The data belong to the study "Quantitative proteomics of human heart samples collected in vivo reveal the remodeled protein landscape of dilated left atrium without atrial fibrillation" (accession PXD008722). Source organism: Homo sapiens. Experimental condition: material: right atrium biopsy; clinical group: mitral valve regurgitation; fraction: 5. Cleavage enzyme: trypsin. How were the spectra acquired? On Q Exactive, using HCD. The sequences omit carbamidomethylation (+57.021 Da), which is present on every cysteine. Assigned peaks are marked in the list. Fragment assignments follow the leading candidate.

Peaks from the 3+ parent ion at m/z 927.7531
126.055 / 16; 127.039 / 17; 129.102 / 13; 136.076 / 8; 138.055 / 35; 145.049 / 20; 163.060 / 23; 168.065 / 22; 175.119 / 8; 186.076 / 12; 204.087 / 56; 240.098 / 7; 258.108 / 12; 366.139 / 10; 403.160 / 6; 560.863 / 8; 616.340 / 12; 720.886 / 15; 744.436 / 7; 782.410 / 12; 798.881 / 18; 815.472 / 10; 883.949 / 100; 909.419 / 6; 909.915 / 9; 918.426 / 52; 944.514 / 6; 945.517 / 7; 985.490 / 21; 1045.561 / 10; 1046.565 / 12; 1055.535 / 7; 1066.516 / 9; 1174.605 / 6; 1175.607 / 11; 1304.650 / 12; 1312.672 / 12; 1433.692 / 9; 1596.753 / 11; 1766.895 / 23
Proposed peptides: none found
Observed mass: 2780.237 Da